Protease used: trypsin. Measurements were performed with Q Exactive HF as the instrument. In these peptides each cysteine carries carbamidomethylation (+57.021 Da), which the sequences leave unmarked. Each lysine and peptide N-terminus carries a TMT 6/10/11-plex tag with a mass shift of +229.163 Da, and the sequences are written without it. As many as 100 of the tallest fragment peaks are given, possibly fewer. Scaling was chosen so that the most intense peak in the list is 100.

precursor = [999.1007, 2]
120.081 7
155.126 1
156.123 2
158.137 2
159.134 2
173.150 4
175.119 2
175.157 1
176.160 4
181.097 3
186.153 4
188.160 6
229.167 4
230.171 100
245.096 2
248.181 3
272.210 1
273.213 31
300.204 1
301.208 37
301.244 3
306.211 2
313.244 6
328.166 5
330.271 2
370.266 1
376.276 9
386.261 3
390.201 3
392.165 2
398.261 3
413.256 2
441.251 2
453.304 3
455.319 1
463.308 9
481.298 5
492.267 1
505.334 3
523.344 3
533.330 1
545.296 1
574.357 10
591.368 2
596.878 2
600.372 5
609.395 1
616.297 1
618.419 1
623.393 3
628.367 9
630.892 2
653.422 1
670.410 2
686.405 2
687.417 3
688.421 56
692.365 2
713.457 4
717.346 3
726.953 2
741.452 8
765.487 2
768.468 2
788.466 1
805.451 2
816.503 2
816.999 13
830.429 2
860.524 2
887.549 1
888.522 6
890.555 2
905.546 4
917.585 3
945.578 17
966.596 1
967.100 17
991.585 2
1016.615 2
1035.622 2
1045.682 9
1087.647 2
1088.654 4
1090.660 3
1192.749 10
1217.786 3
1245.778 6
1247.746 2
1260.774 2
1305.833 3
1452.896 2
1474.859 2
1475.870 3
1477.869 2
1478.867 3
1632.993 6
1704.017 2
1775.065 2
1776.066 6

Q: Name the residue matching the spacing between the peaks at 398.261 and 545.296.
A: Gap of 147.035 observed, consistent with residue mass 147.035 for methionine (M) with oxidation.

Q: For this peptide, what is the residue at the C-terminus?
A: K, that is, lysine.

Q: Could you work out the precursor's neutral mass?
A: Computed: 1996.187 Da. Method: (m/z − 1.00728) × 2.

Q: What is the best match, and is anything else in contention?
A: APM[Oxidation]FIFKPQSK
Assignment confidence: 99%

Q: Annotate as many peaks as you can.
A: 230.17 is intact tag | 688.42 is y4 | 301.21 is b1 | 273.21 is a1 | 967.10 is prec-CH4SO²⁺ | 1192.75 is y6 | 628.37 is b4-CH4SO | 376.28 is y1 | 463.31 is y2 | 1045.68 is y5 | 741.45 is b5-CH4SO | 120.08 is imm(F) | 1245.78 is b7-CH4SO | 1632.99 is y10-CH4SO | 888.52 is b6-CH4SO | 481.30 is b3-CH4SO | 1305.83 is y7 | 523.34 is y5²⁺ | 398.26 is b2 | 692.37 is b4 | 596.88 is y6²⁺ | 670.41 is y4-H2O | 591.37 is y3 | 392.17 is int(PM[Oxidation]F) | 765.49 is int(FIFK) | 726.95 is y8²⁺ | 805.45 is b5 | 1452.90 is y8 | 370.27 is a2 | 545.30 is b3 | 653.42 is y7²⁺ | 618.42 is int(IFK)

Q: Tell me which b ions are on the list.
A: b1, b2, b3, b4 and b5.

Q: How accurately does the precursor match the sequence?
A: Expected m/z 999.0967; deviation +4.0 ppm.